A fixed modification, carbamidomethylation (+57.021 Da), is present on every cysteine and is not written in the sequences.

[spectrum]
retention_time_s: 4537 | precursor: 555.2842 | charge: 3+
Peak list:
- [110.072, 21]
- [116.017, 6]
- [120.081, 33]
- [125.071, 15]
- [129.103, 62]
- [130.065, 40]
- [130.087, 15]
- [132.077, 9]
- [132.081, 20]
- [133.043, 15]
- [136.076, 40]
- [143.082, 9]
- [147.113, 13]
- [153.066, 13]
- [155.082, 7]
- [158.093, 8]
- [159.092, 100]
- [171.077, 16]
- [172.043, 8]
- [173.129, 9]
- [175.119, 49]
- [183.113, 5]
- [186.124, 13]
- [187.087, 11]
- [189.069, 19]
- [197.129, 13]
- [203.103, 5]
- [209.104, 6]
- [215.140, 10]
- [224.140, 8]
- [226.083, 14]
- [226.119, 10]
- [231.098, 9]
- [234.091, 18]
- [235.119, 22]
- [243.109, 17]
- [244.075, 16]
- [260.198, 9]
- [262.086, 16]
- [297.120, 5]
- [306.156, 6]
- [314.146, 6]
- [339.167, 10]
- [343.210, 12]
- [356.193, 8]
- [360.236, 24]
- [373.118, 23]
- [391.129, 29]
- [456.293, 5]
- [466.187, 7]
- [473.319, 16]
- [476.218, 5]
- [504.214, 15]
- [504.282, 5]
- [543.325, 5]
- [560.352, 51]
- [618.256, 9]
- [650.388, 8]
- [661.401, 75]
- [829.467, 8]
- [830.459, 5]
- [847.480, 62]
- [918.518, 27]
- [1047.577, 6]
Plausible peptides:
1. CTELNQAWTSLGKR, probability 90%
Modifications: only the fixed ones
Chemical formula: C70H114N22O23S
Precursor error: +9.6 ppm
Matched intensity: 56%
Cleavages seen: 11 of 13
Protein: Spectrin alpha chain, non-erythrocytic 1 (Sptan1, P16546)
Location: 1314-1327
Ion assignments: 133.043 -> a(1), 158.093 -> y(1)-NH3, 159.092 -> imm. W, 175.119 -> y(1), 186.124 -> int. GK, 203.103 -> int. TE-CO, 231.098 -> int. TE, 234.091 -> a(2), 243.109 -> int. NQ, 244.075 -> b(2)-H2O, 262.086 -> b(2), 314.146 -> int. NQA, 343.210 -> y(3)-NH3, 356.193 -> int. LNQ, 360.236 -> y(3), 373.118 -> b(3)-H2O, 391.129 -> b(3), 456.293 -> y(4)-NH3, 473.319 -> y(4), 476.218 -> a(4), 504.214 -> b(4), 543.325 -> y(5)-NH3, 560.352 -> y(5), 618.256 -> b(5), 661.401 -> y(6), 829.467 -> y(7)-H2O, 830.459 -> y(7)-NH3, 847.480 -> y(7), 918.518 -> y(8)

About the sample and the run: Sampled organism(s): Mus musculus. The digesting enzyme was trypsin. Spectra were acquired by HCD fragmentation; the instrument was Q Exactive HF.